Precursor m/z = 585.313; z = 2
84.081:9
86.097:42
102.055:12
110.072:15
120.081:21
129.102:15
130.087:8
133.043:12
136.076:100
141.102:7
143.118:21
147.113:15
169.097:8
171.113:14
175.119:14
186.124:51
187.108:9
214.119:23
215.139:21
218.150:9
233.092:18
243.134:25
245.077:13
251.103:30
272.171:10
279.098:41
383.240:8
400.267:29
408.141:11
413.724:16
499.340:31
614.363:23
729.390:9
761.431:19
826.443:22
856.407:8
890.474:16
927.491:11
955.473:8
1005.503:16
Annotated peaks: 86.097 is imm(L/I); 102.055 is imm(E); 175.119 is y1; 215.139 is a2; 243.134 is b2; 413.724 is y7^2; 729.390 is y6; 826.443 is y7; 927.491 is y8
Best hit: IETPTENPIR (highly likely)
Chemical formula: C50H84N14O18 | Calculated monoisotopic mass: 1168.6088 Da | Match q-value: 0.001 | Observed mass: 1168.611 Da

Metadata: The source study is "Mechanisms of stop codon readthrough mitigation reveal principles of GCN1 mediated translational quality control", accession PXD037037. Species listed for the study: Caenorhabditis elegans and Homo sapiens. The protease used was trypsin. Acquisition: HCD on Q Exactive HF.